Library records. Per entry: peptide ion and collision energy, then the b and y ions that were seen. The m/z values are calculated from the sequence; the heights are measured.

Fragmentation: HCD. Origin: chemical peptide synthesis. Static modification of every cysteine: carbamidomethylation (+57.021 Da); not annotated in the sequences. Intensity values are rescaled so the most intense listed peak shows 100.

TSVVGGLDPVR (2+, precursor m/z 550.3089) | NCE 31
175.119 2 y1
189.087 16 b2
288.155 28 b3
371.240 29 y3
387.224 5 b4
406.735 4 y8(2+)
456.269 2 y9(2+)
486.267 7 y4
599.351 4 y5
656.373 18 y6
713.394 100 y7
812.462 59 y8
911.531 10 y9

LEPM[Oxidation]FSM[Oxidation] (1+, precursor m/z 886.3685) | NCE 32
166.053 10 y1
243.134 4 b2
253.085 13 y2
340.187 3 b3
400.154 20 y3
487.222 3 b4
547.189 6 y4
634.291 3 b5
644.242 100 y5
721.323 2 b6

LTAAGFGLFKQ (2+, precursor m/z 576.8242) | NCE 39
147.076 11 y1
215.139 97 b2
275.171 100 y2
286.176 20 b3
357.213 6 b4
370.211 14 y6(2+)
414.235 3 b5
422.240 51 y3
535.324 9 y4
592.345 23 y5
618.325 9 b7
739.414 6 y6
796.435 23 y7
867.472 20 y8
938.509 20 y9
1039.557 9 y10

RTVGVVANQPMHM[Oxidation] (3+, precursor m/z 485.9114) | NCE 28
166.053 7 y1
257.161 2 b5(2+)
266.106 11 y4(2+)
303.112 22 y2
306.695 8 b6(2+)
342.214 6 b7(2+)
357.224 2 b3
387.157 2 y6(2+)
399.235 5 b8(2+)
414.246 17 b4
422.676 1 y7(2+)
434.153 7 y3
463.264 10 b9(2+)
472.210 1 y8(2+)
513.314 100 b5
531.205 72 y4
612.383 66 b6
659.264 3 y5
683.420 29 b7
773.307 12 y6
797.463 9 b8
844.344 9 y7
925.521 3 b9

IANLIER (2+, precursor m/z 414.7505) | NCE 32
175.119 43 y1
185.128 21 b2
299.171 18 b3
304.162 13 y2
412.255 3 b4
417.246 28 y3
530.330 25 y4
644.373 96 y5
715.410 100 y6

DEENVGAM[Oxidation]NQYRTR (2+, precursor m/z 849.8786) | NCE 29
175.119 19 y1
245.077 13 b2
276.167 4 y2
374.119 11 b3
488.162 19 b4
556.767 4 y9(2+)
587.231 12 b5
606.301 4 y10(2+)
663.323 25 y11(2+)
727.844 23 y12(2+)
792.365 100 y13(2+)
1112.527 3 y9

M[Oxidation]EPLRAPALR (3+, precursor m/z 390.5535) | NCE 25
175.119 3 y1
228.650 2 y4(2+)
277.085 3 b2
342.219 3 y6(2+)
359.240 2 y3
398.761 6 y7(2+)
447.288 100 y8(2+)
456.293 5 y4
511.809 10 y9(2+)
527.330 2 y5

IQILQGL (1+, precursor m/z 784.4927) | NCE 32
132.102 3 y1
242.150 100 b2
317.182 10 y3
355.234 65 b3
430.266 5 y4
468.318 8 b4
543.350 2 y5
596.377 2 b5
653.398 2 b6

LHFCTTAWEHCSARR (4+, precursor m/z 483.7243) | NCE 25
175.119 5 y1
251.150 20 b2
262.798 2 y6(3+)
325.164 2 y5(2+)
330.152 1 b5(2+)
367.838 19 y8(3+)
380.676 3 b6(2+)
391.517 11 y9(3+)
393.693 22 y6(2+)
425.200 1 y10(3+)
458.214 38 y7(2+)
458.883 1 y11(3+)
512.226 3 y12(3+)
551.254 100 y8(2+)
558.249 5 b4
561.249 16 y13(3+)
586.773 70 y9(2+)
606.935 3 y14(3+)
637.296 25 y10(2+)
642.285 2 b10(2+)
659.297 5 b5
687.820 21 y11(2+)
760.345 5 b6
767.836 6 y12(2+)
831.382 9 b7
1017.461 2 b8

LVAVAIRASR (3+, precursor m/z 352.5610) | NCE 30
175.119 5 y1
213.160 4 b2
301.690 2 y5(2+)
333.188 3 y3
337.209 4 y6(2+)
386.743 8 y7(2+)
422.262 100 y8(2+)
471.796 33 y9(2+)
673.410 2 y6

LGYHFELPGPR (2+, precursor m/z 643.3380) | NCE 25
171.113 1 b2
175.119 2 y1
329.193 3 y3
334.176 2 b3
426.246 36 y4
471.235 28 b4
476.754 100 y8(2+)
539.330 22 y5
558.285 33 y9(2+)
586.796 35 y10(2+)
618.303 18 b5
668.373 39 y6
747.346 15 b6
815.441 66 y7
860.430 17 b7
952.500 13 y8
957.483 1 b8
1014.504 2 b9
1172.585 1 y10

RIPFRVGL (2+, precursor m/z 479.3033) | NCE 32
132.102 23 y1
189.123 19 y2
270.192 23 b2
288.192 5 y3
335.711 28 b5(2+)
344.711 14 y6(2+)
514.314 12 b4
688.414 100 y6
801.498 32 y7

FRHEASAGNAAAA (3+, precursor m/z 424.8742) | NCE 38
161.092 56 y2
285.643 10 b4(2+)
304.177 14 b2
321.161 27 b5(2+)
364.677 48 b6(2+)
400.196 36 b7(2+)
428.707 77 b8(2+)
441.236 13 b3
485.728 100 b9(2+)
521.247 40 b10(2+)
570.278 22 b4
641.315 24 b5
728.347 19 b6
799.385 13 b7
856.406 62 b8
970.449 37 b9
1041.486 3 b10